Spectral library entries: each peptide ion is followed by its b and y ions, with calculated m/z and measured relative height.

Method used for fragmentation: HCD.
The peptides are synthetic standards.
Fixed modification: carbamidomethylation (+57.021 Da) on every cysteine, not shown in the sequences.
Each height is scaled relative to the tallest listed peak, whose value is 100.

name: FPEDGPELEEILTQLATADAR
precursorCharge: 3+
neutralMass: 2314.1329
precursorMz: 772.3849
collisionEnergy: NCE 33
masses: [604.305, 246.156, 1143.484, 717.389, 946.495, 533.268, 1256.568, 845.448, 1014.441, 1059.579, 772.315, 885.399, 432.220, 175.119, 361.183, 374.171, 489.198, 1369.652, 1172.663, 245.128, 772.420, 546.219, 1301.706, 643.272]
heights: [100, 91, 89, 58, 57, 43, 41, 37, 30, 25, 22, 22, 14, 13, 13, 6, 5, 5, 4, 4, 4, 2, 2, 2]
label: ["y6", "y2", "b10", "y7", "y9", "y5", "b11", "y8", "b9", "y10", "b7", "b8", "y4", "y1", "y3", "b3", "b4", "b12", "y11", "b2", "y14++", "b5", "y12", "b6"]

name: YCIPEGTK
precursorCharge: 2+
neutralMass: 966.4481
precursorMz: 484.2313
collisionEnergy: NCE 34
masses: [531.277, 644.361, 324.101, 305.182, 804.392, 434.225, 147.113, 248.160, 266.142, 437.185]
heights: [100, 39, 37, 23, 22, 8, 7, 4, 2, 1]
label: ["y5", "y6", "b2", "y3", "y7", "y4", "y1", "y2", "y5++", "b3"]

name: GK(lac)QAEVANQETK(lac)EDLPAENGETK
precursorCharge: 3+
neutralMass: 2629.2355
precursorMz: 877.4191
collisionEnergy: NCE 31
masses: [845.400, 258.145, 423.204, 1073.511, 685.352, 1202.554, 958.484, 457.241, 386.203, 586.283, 548.267, 756.389, 677.310, 748.347, 147.113, 248.160, 998.490, 870.432, 1402.670, 1228.580, 229.124, 1127.527, 1127.533, 1503.717, 434.225, 1672.766, 479.746, 377.203, 701.838, 339.159, 1632.760, 973.453, 836.887, 564.270, 752.362, 1428.697]
heights: [100, 34, 31, 24, 22, 20, 19, 19, 18, 14, 11, 11, 10, 9, 9, 8, 6, 5, 5, 5, 5, 4, 4, 4, 4, 2, 2, 2, 2, 1, 1, 1, 1, 1, 1, 1]
label: ["y8", "b2", "y8++", "y10", "b6", "y11", "y9", "b4", "b3", "b5", "y5", "b7", "y6", "y7", "y1", "y2", "b9", "b8", "y12", "b11", "b4++", "b20++", "b10", "y13", "y4", "b14", "y9++", "y3", "y12++", "y6++", "y14", "y17++", "b14++", "b10++", "y13++", "b12"]

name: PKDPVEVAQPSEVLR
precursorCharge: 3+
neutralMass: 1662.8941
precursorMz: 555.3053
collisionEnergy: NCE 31
masses: [700.399, 175.119, 350.703, 414.732, 603.346, 836.451, 765.414, 899.495, 666.346, 828.457, 383.211, 226.155, 387.271, 288.203, 998.563, 719.880, 341.182, 333.676, 418.729, 516.314, 302.177, 438.235, 1127.605, 662.367]
heights: [100, 36, 33, 22, 16, 16, 15, 11, 10, 9, 9, 6, 6, 5, 5, 5, 4, 4, 3, 2, 1, 1, 1, 1]
label: ["y6", "y1", "y6++", "y7++", "y5", "b8", "b7", "y8", "b6", "y7", "b7++", "b2", "y3", "y2", "y9", "y13++", "b3", "b6++", "b8++", "y4", "y5++", "b4", "y10", "y12++"]

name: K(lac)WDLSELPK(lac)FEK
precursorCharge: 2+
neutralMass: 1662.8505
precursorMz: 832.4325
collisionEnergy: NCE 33
masses: [720.393, 833.477, 502.230, 1049.551, 1277.662, 387.203, 423.224, 1162.635, 147.113, 962.519, 1463.742, 623.340, 276.155, 417.242, 615.314]
heights: [100, 55, 54, 38, 35, 27, 18, 18, 17, 12, 6, 5, 4, 4, 3]
label: ["y5", "y6", "b3", "y8", "y10", "b2", "y3", "y9", "y1", "y7", "y11", "y4", "y2", "y6++", "b4"]

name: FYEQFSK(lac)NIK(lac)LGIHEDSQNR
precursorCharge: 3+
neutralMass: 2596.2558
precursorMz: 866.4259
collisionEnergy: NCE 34
masses: [1055.486, 885.381, 1168.571, 1368.687, 504.252, 311.139, 941.984, 748.322, 175.119, 684.847, 619.279, 443.194, 1015.519, 440.182, 798.410, 1595.814, 898.469, 1481.771, 528.247, 998.465, 741.389, 417.220, 584.789, 568.240, 289.162, 1079.548, 1144.069, 1229.584, 145.085]
heights: [100, 69, 66, 57, 48, 37, 30, 29, 29, 24, 24, 22, 21, 18, 16, 16, 15, 15, 14, 13, 12, 12, 11, 8, 8, 6, 6, 2, 2]
label: ["y9", "y7", "y10", "y11", "y4", "b2", "y15++", "y6", "y1", "y11++", "y5", "y7++", "y16++", "b3", "y13++", "y13", "y14++", "y12", "y9++", "y8", "y12++", "y3", "y10++", "b4", "y2", "y17++", "y18++", "b9", "y2++"]

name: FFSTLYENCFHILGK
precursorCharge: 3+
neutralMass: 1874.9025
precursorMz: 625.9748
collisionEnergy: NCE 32
masses: [204.134, 1280.609, 317.218, 988.503, 874.460, 640.808, 697.350, 147.113, 567.361, 295.144, 1117.546, 430.302, 714.430, 791.390, 1393.693, 864.924]
heights: [100, 91, 66, 54, 52, 51, 39, 38, 38, 37, 28, 27, 23, 20, 16, 4]
label: ["y2", "y10", "y3", "y8", "y7", "y10++", "y11++", "y1", "y5", "b2", "y9", "y4", "y6", "y13++", "y11", "y14++"]

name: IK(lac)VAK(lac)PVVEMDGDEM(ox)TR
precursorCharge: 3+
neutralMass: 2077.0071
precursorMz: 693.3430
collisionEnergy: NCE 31
masses: [684.429, 175.119, 1099.403, 314.207, 484.313, 391.245, 724.293, 839.320, 413.276, 970.360, 342.718, 552.245, 880.550, 440.779, 212.105, 667.272, 1198.471, 1394.593, 490.313, 797.858, 697.800, 276.167, 828.413, 781.482, 952.455, 554.834, 420.164, 423.202, 485.684, 599.739, 362.650, 1297.540]
heights: [100, 70, 50, 46, 43, 42, 42, 37, 32, 31, 27, 18, 16, 15, 12, 11, 11, 8, 6, 6, 5, 4, 4, 4, 3, 2, 2, 2, 1, 1, 1, 1]
label: ["b5", "y1", "y9", "b2", "b4", "b6++", "y6", "y7", "b3", "y8", "b5++", "y4", "b7", "b7++", "y3++", "y5", "y10", "y12", "b8++", "y13++", "y12++", "y2", "b14++", "b6", "b16++", "b9++", "y7++", "y3", "y8++", "y10++", "y6++", "y11"]

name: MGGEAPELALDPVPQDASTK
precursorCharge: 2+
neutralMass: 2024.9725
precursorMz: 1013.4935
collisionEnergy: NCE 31
masses: [746.368, 942.489, 1057.516, 1580.817, 1241.637, 1170.600, 785.350, 790.912, 446.170, 856.387, 406.230, 375.133, 969.471, 335.193, 672.266, 246.091, 521.257, 1354.721, 1280.619, 1084.498, 248.160, 826.430, 147.113, 621.322, 543.223, 1651.854, 189.069, 1483.764, 845.436, 677.864, 742.386, 1377.672, 649.315, 890.952, 529.262]
heights: [100, 87, 34, 29, 26, 22, 21, 19, 17, 17, 9, 8, 8, 8, 8, 8, 7, 7, 6, 6, 5, 5, 5, 4, 3, 3, 2, 2, 2, 2, 1, 1, 1, 1, 1]
label: ["y7", "y9", "y10", "y15", "y12", "y11", "b8", "y15++", "b5", "b9", "y4", "b4", "b10", "y3", "b7", "b3", "y5", "y13", "b13", "b11", "y2", "y16++", "y1", "y12++", "b6", "y16", "b2", "y14", "y8", "y13++", "y14++", "b14", "y6", "y17++", "y10++"]

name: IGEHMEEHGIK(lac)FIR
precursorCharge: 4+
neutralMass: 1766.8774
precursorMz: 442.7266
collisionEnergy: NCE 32
masses: [552.272, 490.250, 635.388, 175.119, 805.493, 435.271, 666.342, 471.780, 600.822, 510.714, 288.203, 533.265, 536.301, 171.113, 734.872, 318.197, 942.552, 748.472, 403.250, 482.203, 826.340, 437.214, 740.848, 374.739, 219.111, 1200.637, 300.155, 567.256, 1020.420, 697.297, 1071.595, 568.255, 1331.678]
heights: [100, 55, 42, 32, 25, 24, 23, 20, 12, 12, 9, 9, 8, 8, 8, 6, 5, 4, 4, 4, 3, 3, 3, 2, 2, 2, 2, 2, 1, 1, 1, 1, 1]
label: ["y13+++", "y11+++", "y4", "y1", "y6", "y3", "y10++", "y7++", "y9++", "b9++", "y2", "y12+++", "y8++", "b2", "y11++", "y4++", "y7", "y5", "y6++", "b8++", "b7", "b4", "b12++", "y5++", "b4++", "y9", "b3", "b10++", "b9", "b6", "y8", "b5", "y10"]